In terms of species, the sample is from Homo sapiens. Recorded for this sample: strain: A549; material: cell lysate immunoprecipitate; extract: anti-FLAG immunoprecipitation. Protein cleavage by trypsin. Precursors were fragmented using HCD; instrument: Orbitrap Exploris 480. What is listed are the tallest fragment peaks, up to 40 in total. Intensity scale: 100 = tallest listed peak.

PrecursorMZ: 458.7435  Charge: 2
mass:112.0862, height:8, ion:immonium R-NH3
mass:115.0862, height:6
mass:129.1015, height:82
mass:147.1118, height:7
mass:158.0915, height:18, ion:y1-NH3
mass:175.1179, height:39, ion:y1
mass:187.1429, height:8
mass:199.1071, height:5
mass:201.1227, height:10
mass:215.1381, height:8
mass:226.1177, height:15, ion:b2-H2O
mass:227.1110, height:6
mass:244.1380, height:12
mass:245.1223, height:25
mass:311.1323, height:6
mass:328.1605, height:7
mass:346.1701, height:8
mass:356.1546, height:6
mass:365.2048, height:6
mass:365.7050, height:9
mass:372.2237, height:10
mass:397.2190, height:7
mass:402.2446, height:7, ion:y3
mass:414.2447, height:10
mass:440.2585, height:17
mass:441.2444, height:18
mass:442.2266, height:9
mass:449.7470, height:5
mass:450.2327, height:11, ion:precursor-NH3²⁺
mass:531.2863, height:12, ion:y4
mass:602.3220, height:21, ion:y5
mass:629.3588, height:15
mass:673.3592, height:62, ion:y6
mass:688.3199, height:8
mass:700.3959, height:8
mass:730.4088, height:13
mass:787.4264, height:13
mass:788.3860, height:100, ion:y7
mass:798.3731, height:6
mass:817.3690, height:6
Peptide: KDAAEQVR, firm, 99%
Modifications: none
Formula: C37H65N13O14
Calculated monoisotopic mass: 915.4774 Da
Cleavages seen: 6 of 7
Source protein: Ataxin-2 (ATXN2, Q99700)
Position in protein: 903-910
Species: Homo sapiens
Stretches of unproven order: Q6-V7